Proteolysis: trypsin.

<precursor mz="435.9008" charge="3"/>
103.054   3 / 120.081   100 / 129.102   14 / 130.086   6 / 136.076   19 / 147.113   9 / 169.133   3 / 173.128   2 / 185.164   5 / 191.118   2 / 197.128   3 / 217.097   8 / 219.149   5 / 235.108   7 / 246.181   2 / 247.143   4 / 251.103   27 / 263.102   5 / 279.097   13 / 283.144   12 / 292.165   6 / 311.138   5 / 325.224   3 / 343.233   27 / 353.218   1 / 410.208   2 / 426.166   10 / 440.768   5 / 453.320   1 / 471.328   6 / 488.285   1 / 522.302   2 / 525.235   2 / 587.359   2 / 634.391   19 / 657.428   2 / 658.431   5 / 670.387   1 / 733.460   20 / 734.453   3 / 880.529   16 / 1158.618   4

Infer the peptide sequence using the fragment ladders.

Neutral mass 1304.681 Da (precursor m/z 435.9008, 3+).

The y series is read from the C-terminus and starts from water plus a proton (19.018):
y1 147.113: +128.095 = K
y2 246.181: +99.068 = V
y3 343.233: +97.052 = P
y4 471.328: +128.095 = K
y5 634.391: +163.063 = Y
y6 733.460: +99.069 = V
y7 880.529: +147.069 = F
y9 1158.618: +278.089 = a mass that would fit D + Y, or F + M, or M + M(+15.99)
Difference between MH+ and the last y ion: 147.07 = F

b series (read from the N-terminus; start 1.007, a proton):
b2 263.102: +262.095 = a mass that would fit D + F, or M + M
b3 426.166: +163.064 = Y

Joining the ladders at b 263.102 and y 1158.618: 115.02 = D

The matched sequence, FDYFVYKPVK, has a theoretical mass of 1304.681 Da.

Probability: 0.99
Fragment ions:
mz,ion
120.081,imm(F)
129.102,y1-H2O
130.086,y1-NH3
136.076,imm(Y)
147.113,y1
169.133,int. PV-CO
197.128,int. PV
219.149,int. FV-CO
235.108,a2
246.181,y2
247.143,int. FV
251.103,int. DY-CO
263.102,b2
279.097,int. DY
283.144,int. YF-CO
292.165,int. YK
311.138,int. YF
325.224,y3-H2O
343.233,y3
410.208,int. YFV
426.166,b3
440.768,y7(2+)
453.320,y4-H2O
471.328,y4
488.285,int. VYKP
522.302,y8(2+)
525.235,int. DYFV
634.391,y5
733.460,y6
880.529,y7
1158.618,y9